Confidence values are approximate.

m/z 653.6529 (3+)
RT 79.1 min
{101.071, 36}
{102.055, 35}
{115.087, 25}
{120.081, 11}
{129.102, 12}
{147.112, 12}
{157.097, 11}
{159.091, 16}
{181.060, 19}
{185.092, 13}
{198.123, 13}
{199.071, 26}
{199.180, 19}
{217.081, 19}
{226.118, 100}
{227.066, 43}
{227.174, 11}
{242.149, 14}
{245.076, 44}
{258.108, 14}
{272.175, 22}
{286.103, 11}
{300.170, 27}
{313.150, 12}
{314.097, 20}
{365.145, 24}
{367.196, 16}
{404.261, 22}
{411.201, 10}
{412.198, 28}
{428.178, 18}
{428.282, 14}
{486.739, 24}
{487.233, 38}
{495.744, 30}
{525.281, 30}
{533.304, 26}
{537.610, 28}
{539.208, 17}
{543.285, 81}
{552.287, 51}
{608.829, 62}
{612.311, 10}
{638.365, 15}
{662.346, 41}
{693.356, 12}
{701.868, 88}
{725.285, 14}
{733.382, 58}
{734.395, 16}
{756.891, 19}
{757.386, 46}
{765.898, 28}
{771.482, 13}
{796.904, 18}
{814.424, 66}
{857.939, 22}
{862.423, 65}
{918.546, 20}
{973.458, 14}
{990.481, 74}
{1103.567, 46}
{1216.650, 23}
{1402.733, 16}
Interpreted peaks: 147.112 y1 | 404.261 y3 | 533.304 y4 | 662.346 y5 | 733.382 y6 | 367.196 y6²⁺ | 862.423 y7 | 990.481 y8 | 495.744 y8²⁺ | 1103.567 y9 | 552.287 y9²⁺ | 1216.650 y10 | 608.829 y10²⁺ | 1402.733 y11 | 701.868 y11²⁺ | 765.898 y12²⁺ | 814.424 y13²⁺ | 857.939 y14²⁺ | 245.076 b2 | 129.102 y1-H2O | 973.458 y8-NH3 | 486.739 y8-H2O²⁺ | 487.233 y8-NH3²⁺ | 543.285 y9-H2O²⁺ | 693.356 y11-NH3²⁺ | 756.891 y12-H2O²⁺ | 757.386 y12-NH3²⁺ | 227.066 b2-H2O | 314.097 b3-H2O | 539.208 b5-H2O | 725.285 b6-H2O | 102.055 a1 | 217.081 a2 | 157.097 internal-SP-CO | 185.092 internal-SP | 198.123 internal-PQ-CO | 199.180 internal-LI-CO | 226.118 internal-PQ | 227.174 internal-LI | 242.149 internal-IQ | 258.108 internal-QE | 272.175 internal-WL-CO | 300.170 internal-WL | 313.150 internal-SPQ | 412.198 internal-PQW | 428.178 internal-DSPQ | 525.281 internal-PQWL | 638.365 internal-PQWLI | 101.071 imm Q | 159.091 imm W
Candidate peptides:
#1 EDSPQWLIQEAEETRK, probability 99%
Modified residues: none
Formula: C84H131N23O31
Monoisotopic mass: 1957.9381 Da
Share of listed intensity explained: 87%
Bonds covered: 13 of 15
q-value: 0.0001
Organism: Marchantia polymorpha
Measured neutral mass: 1957.937 Da

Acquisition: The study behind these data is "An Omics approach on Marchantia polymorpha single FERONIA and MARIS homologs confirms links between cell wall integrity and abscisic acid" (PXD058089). This sample is of Marchantia polymorpha origin. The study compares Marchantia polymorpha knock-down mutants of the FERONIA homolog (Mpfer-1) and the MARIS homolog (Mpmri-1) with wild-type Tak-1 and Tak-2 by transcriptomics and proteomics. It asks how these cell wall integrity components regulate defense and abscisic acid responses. Sample details: run type: fraction series; material: thallus with rhizoids; pooled conditions: Tak-1, Tak-2, Mpfer-1, Mpmri-1; extract: strong cation exchange fractionation; fraction: SCX fraction 7. For digestion, trypsin was used. Recorded with HCD fragmentation (instrument: Q Exactive Plus).